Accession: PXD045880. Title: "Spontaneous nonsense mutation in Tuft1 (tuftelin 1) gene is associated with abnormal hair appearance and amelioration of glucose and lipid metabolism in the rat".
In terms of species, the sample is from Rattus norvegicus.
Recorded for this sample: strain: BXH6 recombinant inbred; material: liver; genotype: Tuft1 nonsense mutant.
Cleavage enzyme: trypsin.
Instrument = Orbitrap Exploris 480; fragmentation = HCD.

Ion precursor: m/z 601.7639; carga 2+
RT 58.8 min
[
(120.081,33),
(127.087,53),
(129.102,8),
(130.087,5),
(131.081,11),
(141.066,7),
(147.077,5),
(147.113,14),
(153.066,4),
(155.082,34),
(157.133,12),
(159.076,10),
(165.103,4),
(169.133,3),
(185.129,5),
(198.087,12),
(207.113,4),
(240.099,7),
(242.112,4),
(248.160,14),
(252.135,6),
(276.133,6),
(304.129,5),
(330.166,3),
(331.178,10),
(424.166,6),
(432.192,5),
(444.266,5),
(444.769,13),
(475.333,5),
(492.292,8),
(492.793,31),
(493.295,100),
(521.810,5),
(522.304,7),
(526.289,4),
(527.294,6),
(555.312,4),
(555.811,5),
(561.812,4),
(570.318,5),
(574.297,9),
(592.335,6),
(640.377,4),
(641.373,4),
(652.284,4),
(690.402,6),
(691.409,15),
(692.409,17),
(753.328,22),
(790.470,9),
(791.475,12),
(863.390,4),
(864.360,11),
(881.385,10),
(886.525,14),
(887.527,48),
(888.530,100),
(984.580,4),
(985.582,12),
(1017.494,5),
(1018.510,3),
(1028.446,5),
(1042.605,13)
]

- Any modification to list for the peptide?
  Yes. On the peptide: methylthio (MMTS) blocking on C8.

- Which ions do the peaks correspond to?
  y1 147.113 | y3 424.166 | y5 652.284 | y6 753.328 | y7 881.385 | y8 1028.446 | y1-18 129.102 | y1-17 130.087 | y7-18 863.390 | y7-17 864.360 | b3-18 304.129 | b4-18 432.192 | a2 147.077 | imm(F) 120.081

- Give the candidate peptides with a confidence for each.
  SSFQTDLC(+45.99)QK
Match confidence: confident, 99%
Runners-up: none

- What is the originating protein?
  Solute carrier organic anion transporter family member 2A1 (Slco2a1, Q00910), residues 136 to 145.

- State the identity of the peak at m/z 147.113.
  The ion y1 gives the peak at m/z 147.113; it corresponds to the last residue (K), charge 1+.

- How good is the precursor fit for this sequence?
  Calculated m/z 601.7626 implies an error of +2.1 ppm.